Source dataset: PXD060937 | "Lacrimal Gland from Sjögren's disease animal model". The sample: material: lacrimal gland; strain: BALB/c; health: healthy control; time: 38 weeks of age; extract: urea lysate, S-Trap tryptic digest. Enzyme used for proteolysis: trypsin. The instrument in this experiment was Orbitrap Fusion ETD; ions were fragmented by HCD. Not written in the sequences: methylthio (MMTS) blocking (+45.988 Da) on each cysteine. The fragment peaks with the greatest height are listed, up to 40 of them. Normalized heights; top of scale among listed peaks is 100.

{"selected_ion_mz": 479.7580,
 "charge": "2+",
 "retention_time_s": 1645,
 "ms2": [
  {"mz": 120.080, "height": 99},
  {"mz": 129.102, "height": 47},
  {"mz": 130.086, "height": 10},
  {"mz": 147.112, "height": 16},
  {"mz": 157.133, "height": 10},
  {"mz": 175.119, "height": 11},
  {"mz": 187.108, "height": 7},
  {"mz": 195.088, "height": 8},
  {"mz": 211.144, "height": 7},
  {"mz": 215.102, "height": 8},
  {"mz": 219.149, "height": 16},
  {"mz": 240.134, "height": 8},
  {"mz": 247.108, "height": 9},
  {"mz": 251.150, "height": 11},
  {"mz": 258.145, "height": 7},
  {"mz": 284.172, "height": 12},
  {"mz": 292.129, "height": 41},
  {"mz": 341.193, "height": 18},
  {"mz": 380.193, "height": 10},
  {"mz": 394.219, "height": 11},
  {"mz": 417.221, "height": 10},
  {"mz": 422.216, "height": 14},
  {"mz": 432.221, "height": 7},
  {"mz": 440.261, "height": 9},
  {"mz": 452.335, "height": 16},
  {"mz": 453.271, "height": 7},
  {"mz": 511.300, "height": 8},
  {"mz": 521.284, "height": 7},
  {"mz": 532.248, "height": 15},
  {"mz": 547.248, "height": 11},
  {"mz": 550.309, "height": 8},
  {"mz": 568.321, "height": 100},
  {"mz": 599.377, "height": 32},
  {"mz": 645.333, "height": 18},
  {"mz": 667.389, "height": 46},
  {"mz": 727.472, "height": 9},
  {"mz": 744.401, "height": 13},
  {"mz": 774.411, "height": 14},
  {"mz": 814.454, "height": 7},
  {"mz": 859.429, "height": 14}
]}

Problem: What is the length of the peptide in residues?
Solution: Length: 10 residues.

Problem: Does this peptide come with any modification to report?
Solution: Negative.

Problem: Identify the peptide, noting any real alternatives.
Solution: SGFVGAVGHK [0.99]

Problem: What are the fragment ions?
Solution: 120.080 -> F immonium, 129.102 -> y1-H2O, 130.086 -> y1-NH3, 147.112 -> y1, 195.088 -> internal GH, 284.172 -> y2, 292.129 -> b3, 341.193 -> y3, 440.261 -> y4, 511.300 -> y5, 568.321 -> y6, 667.389 -> y7, 814.454 -> y8

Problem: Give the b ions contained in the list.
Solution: b3.

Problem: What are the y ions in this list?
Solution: y1, y2, y3, y4, y5, y6, y7 and y8.